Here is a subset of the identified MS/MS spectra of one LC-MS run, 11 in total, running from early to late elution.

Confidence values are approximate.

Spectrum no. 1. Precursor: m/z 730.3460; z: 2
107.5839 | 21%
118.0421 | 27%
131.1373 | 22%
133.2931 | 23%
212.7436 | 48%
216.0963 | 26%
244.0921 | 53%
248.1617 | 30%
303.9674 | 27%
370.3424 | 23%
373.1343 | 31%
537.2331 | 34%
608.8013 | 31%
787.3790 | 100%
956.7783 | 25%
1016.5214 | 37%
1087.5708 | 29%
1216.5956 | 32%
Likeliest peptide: NEEATKHLEC[Carbamidomethyl]TK
Certainty: 99%
Lower-ranked matches: none
Marked peaks:
y2+	248.1617
y4+	537.2331
y6+	787.3790
y8+	1016.5214
y10+	1216.5956
y10++	608.8013
b2+	244.0921
b3+	373.1343
a2+	216.0963

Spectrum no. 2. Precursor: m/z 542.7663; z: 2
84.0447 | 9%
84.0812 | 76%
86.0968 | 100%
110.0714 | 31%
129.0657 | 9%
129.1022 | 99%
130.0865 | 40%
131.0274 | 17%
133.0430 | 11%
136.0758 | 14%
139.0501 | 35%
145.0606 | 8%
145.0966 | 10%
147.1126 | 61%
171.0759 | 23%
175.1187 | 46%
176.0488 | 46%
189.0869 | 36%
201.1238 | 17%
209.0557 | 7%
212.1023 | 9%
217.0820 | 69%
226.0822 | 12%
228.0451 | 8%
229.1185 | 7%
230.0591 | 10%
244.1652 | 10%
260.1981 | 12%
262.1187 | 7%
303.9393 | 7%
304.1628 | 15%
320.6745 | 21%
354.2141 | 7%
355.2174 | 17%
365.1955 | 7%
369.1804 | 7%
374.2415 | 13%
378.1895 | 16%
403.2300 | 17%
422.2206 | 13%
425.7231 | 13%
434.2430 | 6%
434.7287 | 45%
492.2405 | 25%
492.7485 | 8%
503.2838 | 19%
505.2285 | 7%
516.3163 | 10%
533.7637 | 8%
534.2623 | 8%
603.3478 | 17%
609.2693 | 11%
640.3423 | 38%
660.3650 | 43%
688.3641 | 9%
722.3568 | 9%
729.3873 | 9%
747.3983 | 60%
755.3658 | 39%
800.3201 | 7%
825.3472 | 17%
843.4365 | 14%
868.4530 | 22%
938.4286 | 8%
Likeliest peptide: LEHSDENIK
Certainty: 95%
Lower-ranked matches: none
Marked peaks:
y1+	147.1126
y2+	260.1981
y3+	374.2415
y4+	503.2838
b7+	825.3472
b8+	938.4286
y1-H2O+	129.1022
y1-NH3+	130.0865
precursor-H2O++	533.7637
precursor-NH3++	534.2623
immonium E-H2O	84.0447
immonium K-NH3	84.0812
immonium L/I	86.0968
immonium H	110.0714

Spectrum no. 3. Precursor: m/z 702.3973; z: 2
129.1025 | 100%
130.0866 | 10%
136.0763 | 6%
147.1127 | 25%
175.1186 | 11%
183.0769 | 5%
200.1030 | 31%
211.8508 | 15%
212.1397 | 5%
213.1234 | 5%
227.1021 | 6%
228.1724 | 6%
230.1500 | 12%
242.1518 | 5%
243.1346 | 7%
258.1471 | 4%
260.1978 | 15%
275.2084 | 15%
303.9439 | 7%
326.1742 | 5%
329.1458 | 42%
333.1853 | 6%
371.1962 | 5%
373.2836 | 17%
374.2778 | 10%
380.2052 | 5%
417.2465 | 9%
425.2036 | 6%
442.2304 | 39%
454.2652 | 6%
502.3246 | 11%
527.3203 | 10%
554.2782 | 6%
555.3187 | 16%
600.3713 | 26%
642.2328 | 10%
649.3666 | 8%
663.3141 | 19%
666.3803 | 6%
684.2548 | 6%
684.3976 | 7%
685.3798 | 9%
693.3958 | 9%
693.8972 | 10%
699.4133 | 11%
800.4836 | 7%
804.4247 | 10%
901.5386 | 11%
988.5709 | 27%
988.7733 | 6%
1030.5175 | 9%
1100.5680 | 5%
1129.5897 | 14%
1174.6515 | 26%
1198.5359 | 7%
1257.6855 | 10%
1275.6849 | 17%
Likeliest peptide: KTWSTVTPEVKK
Certainty: 99%
Lower-ranked matches: none
Marked peaks:
y1+	147.1127
y2+	275.2084
y3+	374.2778
y5+	600.3713
y7+	800.4836
y8+	901.5386
y9+	988.5709
y10+	1174.6515
y11+	1275.6849
b2+	230.1500
b7+	804.4247
b9+	1030.5175
b10+	1129.5897
b11+	1257.6855
y1-H2O+	129.1025
y1-NH3+	130.0866
y6-NH3+	684.3976
b2-H2O+	212.1397
b2-NH3+	213.1234
b8-H2O++	442.2304
precursor-H2O++	693.3958
int(PE)	227.1021
int(VK)	228.1724
int(PEV)	326.1742
int(PEVK)	454.2652
precursor-H2O++ isotope	693.8972

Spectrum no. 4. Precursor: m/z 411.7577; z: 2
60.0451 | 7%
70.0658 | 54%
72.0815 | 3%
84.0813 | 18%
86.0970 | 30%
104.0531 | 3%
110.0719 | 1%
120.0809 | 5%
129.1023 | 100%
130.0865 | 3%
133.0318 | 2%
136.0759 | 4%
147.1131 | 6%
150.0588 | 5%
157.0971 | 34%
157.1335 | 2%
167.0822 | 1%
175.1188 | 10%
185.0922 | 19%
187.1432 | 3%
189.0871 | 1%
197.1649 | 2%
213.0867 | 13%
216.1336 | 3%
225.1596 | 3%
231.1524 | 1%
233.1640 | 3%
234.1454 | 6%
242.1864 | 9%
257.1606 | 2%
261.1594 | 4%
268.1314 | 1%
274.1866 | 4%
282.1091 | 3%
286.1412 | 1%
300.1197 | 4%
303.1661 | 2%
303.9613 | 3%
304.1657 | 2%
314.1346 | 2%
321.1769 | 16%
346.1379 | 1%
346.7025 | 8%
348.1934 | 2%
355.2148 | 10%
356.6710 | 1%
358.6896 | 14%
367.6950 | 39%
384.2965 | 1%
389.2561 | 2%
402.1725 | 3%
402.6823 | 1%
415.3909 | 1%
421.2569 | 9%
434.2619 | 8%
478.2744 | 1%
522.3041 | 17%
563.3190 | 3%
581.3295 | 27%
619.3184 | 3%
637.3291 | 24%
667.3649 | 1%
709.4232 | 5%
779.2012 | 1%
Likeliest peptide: LKFLSSK
Certainty: 99%
Lower-ranked matches: none
Marked peaks:
y1+	147.1131
y2+	234.1454
y3+	321.1769
y4+	434.2619
y5+	581.3295
y6+	709.4232
y6++	355.2148
b2+	242.1864
b3+	389.2561
y1-H2O+	129.1023
y1-NH3+	130.0865
y2-H2O+	216.1336
y3-H2O+	303.1661
y5-H2O+	563.3190
y6-NH3++	346.7025
b2-NH3+	225.1596
int(FLS)	348.1934
immonium S	60.0451
immonium K-NH3	84.0813
immonium L/I	86.0970
immonium F	120.0809
Further peaks fit a co-eluting peptide: SPDTFVR, 2+, precursor 411.21. Ions: y1+ 175.1188, b2+ 185.0922, y2+ 274.1866, b3+ 300.1197, y3+ 421.2569, y4+ 522.3041, y5+ 637.3291

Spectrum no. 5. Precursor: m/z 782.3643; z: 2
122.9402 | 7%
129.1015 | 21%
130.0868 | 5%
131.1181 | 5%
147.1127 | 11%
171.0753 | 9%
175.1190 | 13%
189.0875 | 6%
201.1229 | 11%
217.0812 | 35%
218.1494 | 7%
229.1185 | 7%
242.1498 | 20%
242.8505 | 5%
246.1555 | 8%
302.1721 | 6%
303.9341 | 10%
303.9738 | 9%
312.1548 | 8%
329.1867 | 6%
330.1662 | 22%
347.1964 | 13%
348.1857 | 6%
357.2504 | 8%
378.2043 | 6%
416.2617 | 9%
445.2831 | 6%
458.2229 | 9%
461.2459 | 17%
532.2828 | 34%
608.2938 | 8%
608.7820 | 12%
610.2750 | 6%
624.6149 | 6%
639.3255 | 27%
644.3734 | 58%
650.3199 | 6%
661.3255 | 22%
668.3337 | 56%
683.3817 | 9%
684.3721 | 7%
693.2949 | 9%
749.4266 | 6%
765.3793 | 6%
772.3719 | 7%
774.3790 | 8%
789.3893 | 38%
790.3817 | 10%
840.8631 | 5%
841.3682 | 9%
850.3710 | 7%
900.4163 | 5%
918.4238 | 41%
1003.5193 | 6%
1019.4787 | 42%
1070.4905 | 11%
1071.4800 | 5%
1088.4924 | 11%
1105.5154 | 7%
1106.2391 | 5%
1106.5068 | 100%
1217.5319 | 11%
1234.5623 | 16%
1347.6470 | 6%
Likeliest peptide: TDLQSTEQEAGGTAR
Certainty: 99%
Lower-ranked matches: none
Marked peaks:
y1+	175.1190
y2+	246.1555
y5+	461.2459
y6+	532.2828
y7+	661.3255
y8+	789.3893
y9+	918.4238
y10+	1019.4787
y11+	1106.5068
y12+	1234.5623
y13+	1347.6470
b2+	217.0812
b3+	330.1662
b4+	458.2229
b12+	1217.5319
y9-H2O+	900.4163
y11-H2O+	1088.4924
y12-H2O++	608.7820
b3-H2O+	312.1548
a2+	189.0875
a3+	302.1721
int(DL-CO)	201.1229
int(DL)	229.1185
int(LQ)	242.1498

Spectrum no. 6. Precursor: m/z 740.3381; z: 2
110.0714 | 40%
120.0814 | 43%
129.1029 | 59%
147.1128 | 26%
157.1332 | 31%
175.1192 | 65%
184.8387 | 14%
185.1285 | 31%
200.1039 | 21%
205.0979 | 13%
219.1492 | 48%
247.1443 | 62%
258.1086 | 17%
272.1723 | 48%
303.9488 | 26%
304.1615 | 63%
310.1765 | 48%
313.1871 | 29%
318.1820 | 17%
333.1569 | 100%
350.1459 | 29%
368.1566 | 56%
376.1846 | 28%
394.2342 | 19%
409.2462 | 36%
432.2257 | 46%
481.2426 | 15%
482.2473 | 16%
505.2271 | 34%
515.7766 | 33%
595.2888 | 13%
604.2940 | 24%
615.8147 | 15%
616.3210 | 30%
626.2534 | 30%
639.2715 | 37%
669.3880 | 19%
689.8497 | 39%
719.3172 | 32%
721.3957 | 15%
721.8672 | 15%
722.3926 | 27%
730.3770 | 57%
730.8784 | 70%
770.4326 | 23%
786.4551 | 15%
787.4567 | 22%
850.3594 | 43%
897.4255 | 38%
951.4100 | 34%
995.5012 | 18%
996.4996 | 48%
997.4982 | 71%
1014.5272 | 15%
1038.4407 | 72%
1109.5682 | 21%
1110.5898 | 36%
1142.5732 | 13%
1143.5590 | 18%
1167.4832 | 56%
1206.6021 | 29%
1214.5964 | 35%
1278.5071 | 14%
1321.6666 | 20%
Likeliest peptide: LAQESTMDVENDK
Certainty: 99%
Lower-ranked matches: none
Marked peaks:
y1+	147.1128
y3+	376.1846
y4+	505.2271
y5+	604.2940
y6+	719.3172
y7+	850.3594
y8+	951.4100
y9+	1038.4407
y10+	1167.4832
b2+	185.1285
b3+	313.1871
y1-H2O+	129.1029
y11-NH3+	1278.5071
y11-H2O++	639.2715
a2+	157.1332

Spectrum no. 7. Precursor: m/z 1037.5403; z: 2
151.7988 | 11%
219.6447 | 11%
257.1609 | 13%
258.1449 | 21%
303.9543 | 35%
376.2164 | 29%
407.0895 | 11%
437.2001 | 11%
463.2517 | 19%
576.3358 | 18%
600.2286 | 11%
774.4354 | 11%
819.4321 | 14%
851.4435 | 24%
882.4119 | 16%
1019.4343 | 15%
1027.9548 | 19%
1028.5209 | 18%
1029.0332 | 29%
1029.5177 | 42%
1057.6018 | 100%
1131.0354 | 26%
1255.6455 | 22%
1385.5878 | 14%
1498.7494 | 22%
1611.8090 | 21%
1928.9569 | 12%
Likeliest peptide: TKEEEQQRLINELSTQK
Certainty: 90%
Lower-ranked matches: none
Marked peaks:
y3+	376.2164
y4+	463.2517
y5+	576.3358
y7+	819.4321
b10+	1255.6455
b12+	1498.7494
b13+	1611.8090
y2-H2O+	257.1609
y2-NH3+	258.1449
precursor-H2O++	1028.5209
precursor-NH3++	1029.0332

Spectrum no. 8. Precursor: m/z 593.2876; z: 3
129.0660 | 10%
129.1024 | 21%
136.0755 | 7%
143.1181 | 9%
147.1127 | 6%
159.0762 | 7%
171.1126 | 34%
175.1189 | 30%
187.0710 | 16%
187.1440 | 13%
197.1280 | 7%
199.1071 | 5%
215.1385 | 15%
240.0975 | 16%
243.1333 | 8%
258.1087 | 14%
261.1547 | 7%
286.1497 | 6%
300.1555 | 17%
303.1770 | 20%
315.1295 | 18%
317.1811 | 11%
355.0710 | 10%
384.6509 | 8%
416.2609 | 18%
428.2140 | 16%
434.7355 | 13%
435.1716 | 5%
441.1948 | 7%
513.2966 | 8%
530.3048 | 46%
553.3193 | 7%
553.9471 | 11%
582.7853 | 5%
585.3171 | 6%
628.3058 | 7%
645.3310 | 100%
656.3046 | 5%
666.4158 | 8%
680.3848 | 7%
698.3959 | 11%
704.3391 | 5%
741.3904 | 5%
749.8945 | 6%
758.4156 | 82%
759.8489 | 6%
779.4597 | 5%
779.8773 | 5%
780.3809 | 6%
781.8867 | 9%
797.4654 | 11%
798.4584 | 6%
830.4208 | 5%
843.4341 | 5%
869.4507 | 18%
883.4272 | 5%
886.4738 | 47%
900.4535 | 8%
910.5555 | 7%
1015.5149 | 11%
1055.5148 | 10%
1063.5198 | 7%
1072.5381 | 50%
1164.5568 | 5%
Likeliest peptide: IEQGWTYGPVRDDNK
Certainty: 90%
Lower-ranked matches: none
Marked peaks:
y1+	147.1127
y2+	261.1547
y7+	843.4341
y8+	900.4535
y9+	1063.5198
y10+	1164.5568
y10++	582.7853
y12++	704.3391
b2+	243.1333
b4+	428.2140
y1-H2O+	129.1024
y8-NH3+	883.4272
y13-NH3++	759.8489
a2+	215.1385
immonium Y	136.0755

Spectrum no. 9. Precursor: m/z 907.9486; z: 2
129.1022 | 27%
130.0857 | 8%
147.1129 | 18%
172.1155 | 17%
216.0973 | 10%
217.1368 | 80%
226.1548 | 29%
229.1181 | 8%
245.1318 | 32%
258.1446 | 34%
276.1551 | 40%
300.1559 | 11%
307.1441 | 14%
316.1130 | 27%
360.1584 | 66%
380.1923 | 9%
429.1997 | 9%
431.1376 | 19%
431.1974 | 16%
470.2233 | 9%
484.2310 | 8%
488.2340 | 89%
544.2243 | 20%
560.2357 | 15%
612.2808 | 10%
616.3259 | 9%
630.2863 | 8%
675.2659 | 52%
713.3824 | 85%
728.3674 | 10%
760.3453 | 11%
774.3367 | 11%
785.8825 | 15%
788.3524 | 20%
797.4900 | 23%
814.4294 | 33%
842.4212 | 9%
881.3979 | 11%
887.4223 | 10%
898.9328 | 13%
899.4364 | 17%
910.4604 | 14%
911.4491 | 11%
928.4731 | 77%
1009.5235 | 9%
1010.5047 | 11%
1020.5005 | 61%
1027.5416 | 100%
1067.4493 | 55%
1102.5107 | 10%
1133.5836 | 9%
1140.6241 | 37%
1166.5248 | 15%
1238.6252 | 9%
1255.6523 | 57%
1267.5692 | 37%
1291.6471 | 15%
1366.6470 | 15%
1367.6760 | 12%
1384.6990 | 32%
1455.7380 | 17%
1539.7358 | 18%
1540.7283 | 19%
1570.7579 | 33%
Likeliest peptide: MLDAEDIVNTPKPDEK
Certainty: 99%
Lower-ranked matches: none
Marked peaks:
y1+	147.1129
y2+	276.1551
y4+	488.2340
y5+	616.3259
y6+	713.3824
y7+	814.4294
y8+	928.4731
y9+	1027.5416
y10+	1140.6241
y11+	1255.6523
y12+	1384.6990
y13+	1455.7380
y13++	728.3674
y14+	1570.7579
y14++	785.8825
y15++	842.4212
b2+	245.1318
b3+	360.1584
b4+	431.1974
b5+	560.2357
b6+	675.2659
b7+	788.3524
b8+	887.4223
b10+	1102.5107
b14+	1539.7358
y1-H2O+	129.1022
y1-NH3+	130.0857
y2-H2O+	258.1446
y4-H2O+	470.2233
y8-H2O+	910.4604
y8-NH3+	911.4491
y9-H2O+	1009.5235
y11-NH3+	1238.6252
y12-NH3+	1367.6760
a2+	217.1368
precursor-H2O++	898.9328
precursor-NH3++	899.4364
int(PK)	226.1548
int(LD)	229.1181
int(LDA)	300.1559
int(DAE)	316.1130
int(LDAE)	429.1997
int(DAED)	431.1376
b14+ isotope	1540.7283
Further peaks fit a co-eluting peptide: AGSMTVTVGETC[Carbamidomethyl]ALEC[Carbamidomethyl]K, 2+, precursor 907.41. Ions: b3+ 216.0973, y2+ 307.1441, y9+ 1067.4493, y10+ 1166.5248, y11+ 1267.5692

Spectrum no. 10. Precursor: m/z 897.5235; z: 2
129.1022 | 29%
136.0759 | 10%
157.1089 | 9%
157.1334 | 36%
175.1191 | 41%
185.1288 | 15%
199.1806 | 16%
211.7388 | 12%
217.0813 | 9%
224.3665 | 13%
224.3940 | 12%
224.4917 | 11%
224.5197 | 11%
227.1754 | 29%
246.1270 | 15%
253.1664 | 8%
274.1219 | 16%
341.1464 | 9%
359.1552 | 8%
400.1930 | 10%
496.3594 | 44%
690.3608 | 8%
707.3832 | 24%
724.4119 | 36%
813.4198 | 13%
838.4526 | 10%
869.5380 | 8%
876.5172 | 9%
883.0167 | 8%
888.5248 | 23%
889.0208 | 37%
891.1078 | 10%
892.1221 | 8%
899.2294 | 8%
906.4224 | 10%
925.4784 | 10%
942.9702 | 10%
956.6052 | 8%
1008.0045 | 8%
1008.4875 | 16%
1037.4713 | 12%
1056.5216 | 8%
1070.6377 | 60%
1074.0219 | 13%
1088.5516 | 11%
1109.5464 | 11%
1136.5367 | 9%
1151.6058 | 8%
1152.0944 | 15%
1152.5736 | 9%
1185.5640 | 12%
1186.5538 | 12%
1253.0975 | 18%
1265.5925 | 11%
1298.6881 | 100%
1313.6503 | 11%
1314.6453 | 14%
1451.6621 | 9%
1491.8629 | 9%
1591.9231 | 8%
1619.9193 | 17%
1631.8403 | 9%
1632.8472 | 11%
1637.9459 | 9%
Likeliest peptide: ILIRPLYSNPPLNGAR
Certainty: 99%
Lower-ranked matches: none
Marked peaks:
y1+	175.1191
y7+	724.4119
y8+	838.4526
y9+	925.4784
y10+	1088.5516
y12+	1298.6881
b2+	227.1754
b4+	496.3594
b8+	956.6052
b9+	1070.6377
b13+	1491.8629
b15+	1619.9193
y1-H2O+	157.1089
y4-NH3+	400.1930
y7-NH3+	707.3832
a2+	199.1806
a15+	1591.9231
precursor-H2O++	888.5248
precursor-NH3++	889.0208
immonium Y	136.0759

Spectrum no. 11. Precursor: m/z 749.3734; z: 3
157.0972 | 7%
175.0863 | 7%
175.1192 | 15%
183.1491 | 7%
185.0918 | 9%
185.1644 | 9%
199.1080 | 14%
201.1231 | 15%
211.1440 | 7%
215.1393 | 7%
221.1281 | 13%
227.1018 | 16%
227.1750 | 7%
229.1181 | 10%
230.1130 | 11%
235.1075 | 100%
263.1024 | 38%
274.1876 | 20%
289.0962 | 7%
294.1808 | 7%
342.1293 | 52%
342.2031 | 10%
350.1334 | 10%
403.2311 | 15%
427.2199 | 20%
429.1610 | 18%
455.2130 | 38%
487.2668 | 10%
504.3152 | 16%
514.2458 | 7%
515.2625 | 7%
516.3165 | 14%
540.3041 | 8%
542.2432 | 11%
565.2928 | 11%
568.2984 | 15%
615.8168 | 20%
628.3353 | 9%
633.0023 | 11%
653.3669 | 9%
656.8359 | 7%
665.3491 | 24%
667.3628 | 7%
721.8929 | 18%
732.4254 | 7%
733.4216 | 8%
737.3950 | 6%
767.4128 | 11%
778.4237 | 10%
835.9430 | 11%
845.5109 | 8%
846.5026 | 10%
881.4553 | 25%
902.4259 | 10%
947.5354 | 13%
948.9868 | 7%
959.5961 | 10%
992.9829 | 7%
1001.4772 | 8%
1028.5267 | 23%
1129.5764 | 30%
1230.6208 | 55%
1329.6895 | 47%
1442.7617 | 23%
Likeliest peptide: DFSPEDIIVTTFNNHIEVR
Certainty: 99%
Lower-ranked matches: none
Marked peaks:
y1+	175.1192
y2+	274.1876
y3+	403.2311
y4+	516.3165
y5+	653.3669
y6+	767.4128
y7+	881.4553
y8+	1028.5267
y9+	1129.5764
y9++	565.2928
y10+	1230.6208
y10++	615.8168
y11+	1329.6895
y11++	665.3491
y12+	1442.7617
y12++	721.8929
y13++	778.4237
y14++	835.9430
y16++	948.9868
y16+++	633.0023
b2+	263.1024
b3+	350.1334
y11-NH3++	656.8359
a2+	235.1075
int(SP-CO)	157.0972
int(SP)	185.0918
int(PE-CO)	199.1080
int(VT)	201.1231
int(PE)	227.1018
int(II)	227.1750
int(DI)	229.1181
int(PED)	342.1293
int(DII)	342.2031
int(SPED)	429.1610
int(PEDI)	455.2130
int(PEDII)	568.2984
int(PEDIIV)	667.3628

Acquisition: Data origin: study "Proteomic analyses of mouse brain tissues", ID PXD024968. Organism of origin: Mus musculus. The study examines brain proteome changes in a creatine transporter (Slc6a8) knockout mouse model of creatine transporter deficiency and the effect of intranasal dodecyl creatine ester treatment. Label-free proteomics was done on cortex, hippocampus, cerebellum, brain stem and muscle from wild-type, vehicle-treated knockout and treated knockout mice (8 per group). This run set holds vehicle-treated knockout and wild-type mice. Digestion protease: trypsin. Mass spectrometer Q Exactive HF, fragmentation HCD.